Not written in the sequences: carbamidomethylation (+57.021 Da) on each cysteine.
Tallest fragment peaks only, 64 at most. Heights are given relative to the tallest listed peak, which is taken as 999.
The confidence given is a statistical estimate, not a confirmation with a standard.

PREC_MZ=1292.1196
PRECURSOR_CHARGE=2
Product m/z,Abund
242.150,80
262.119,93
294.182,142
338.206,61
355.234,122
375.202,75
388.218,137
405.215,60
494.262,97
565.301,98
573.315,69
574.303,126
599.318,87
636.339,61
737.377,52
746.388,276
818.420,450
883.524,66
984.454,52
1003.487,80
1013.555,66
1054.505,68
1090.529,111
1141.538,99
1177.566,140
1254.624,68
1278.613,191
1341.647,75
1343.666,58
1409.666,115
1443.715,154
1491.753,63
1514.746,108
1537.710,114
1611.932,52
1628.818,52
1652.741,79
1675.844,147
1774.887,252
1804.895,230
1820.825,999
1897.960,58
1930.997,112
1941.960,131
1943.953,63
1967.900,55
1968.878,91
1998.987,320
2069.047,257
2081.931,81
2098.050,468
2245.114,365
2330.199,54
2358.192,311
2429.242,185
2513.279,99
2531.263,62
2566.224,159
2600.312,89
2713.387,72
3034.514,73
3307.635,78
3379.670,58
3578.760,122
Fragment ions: 388.218: y4 | 574.303: y5 +W | 818.420: y7 +PF | 1090.529: y10 +SGQ | 1177.566: y11 +S | 1278.613: y12 +T | 1409.666: y13 +M | 1537.710: y14 +Q | 1652.741: y15 +D | 1820.825: y17 +PA | 1967.900: y18 +F | 984.454: y18^2 | 2081.931: y19 +N | 242.150: b2 +QL | 355.234: b3 +L | 338.206: b3-NH3 | 599.318: b5-NH3 | 746.388: b6-NH3 | 375.202: int LFN
Sequence: QLLFNFPADQMTSSGQPFWSGPK (firm)
Modified residues: none; Calculated monoisotopic mass: 2582.2264 Da; Precursor error: -0.7 ppm; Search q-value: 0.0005; Source protein: E1 ubiquitin-activating enzyme (NEMVEDRAFT_v1g129964, A7SSG6); Position in protein: 674-696; Species: Nematostella vectensis; Order not fixed by the main ion series: Q1-L2, P7-A8, S14-Q16, P17-F18, S20-K23

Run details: Sample source (organism): Nematostella vectensis. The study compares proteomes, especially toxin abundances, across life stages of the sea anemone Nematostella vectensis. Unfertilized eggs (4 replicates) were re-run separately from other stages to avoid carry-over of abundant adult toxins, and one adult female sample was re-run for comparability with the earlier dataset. Digestion was done with trypsin. Instrument of acquisition: Q Exactive. Peaks come from MaxQuant's processed lists, in which most multiply charged fragments are given as 1+.